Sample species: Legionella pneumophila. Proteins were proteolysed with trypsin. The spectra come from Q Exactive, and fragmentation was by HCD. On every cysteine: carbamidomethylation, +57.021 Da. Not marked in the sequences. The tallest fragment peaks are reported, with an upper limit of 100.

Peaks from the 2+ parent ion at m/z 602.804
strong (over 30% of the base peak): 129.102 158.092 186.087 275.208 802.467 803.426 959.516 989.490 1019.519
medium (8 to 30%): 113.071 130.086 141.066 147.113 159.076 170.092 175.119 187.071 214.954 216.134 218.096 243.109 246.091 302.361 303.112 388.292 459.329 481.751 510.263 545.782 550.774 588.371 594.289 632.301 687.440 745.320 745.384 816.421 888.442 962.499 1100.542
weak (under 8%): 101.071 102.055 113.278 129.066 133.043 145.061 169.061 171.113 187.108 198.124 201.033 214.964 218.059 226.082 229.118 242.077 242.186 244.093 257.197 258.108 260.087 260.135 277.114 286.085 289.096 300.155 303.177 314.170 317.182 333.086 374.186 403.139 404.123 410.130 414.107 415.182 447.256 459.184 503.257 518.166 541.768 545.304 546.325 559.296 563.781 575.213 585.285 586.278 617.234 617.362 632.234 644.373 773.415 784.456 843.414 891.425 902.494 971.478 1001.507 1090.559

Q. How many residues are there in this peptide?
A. 11 residues.

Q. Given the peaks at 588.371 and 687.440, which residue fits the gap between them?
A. Taking the difference yields 99.069, in agreement with valine (V), residue mass 99.068.

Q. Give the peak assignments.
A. 147.113 y1 +K | 275.208 y2 +K | 388.292 y3 +L | 459.329 y4 +A | 588.371 y5 +E | 687.440 y6 +V | 802.467 y7 +D | 962.499 y8 +C | 481.751 y8++ | 1019.519 y9 +G | 510.263 y9++ | 1090.559 y10 +A | 545.782 y10++ | 186.087 b2 +NA | 243.109 b3 +G | 403.139 b4 +C | 518.166 b5 +D | 617.234 b6 +V | 129.102 y1-H2O | 130.086 y1-NH3 | 257.197 y2-H2O | 784.456 y7-H2O | 1001.507 y9-H2O | 169.061 b2-NH3 | 226.082 b3-NH3 | 158.092 a2 | 594.289 p-NH3++ | 101.071 internal-AG-CO | 129.066 internal-AG | 218.059 internal-GC | 229.118 internal-VE | 242.186 internal-LK | 289.096 internal-AGC | 300.155 internal-VEA | 314.170 internal-EAL | 333.086 internal-GCD | 404.123 internal-AGCD | 415.182 internal-DVEA | 102.055 imm. E | 133.043 imm. C(cam)

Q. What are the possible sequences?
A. NAGCDVEALKK, 99%

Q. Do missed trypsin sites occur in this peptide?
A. Missed cleavages: 1; C-terminal to K10.

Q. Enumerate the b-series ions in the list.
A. b2, b3, b4, b5 and b6.

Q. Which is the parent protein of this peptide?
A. Protein IcmE (DotG) (NCTC12000_00585, A0A378K1N3), residues 377 to 387 (other genes whose proteins hold it: 2).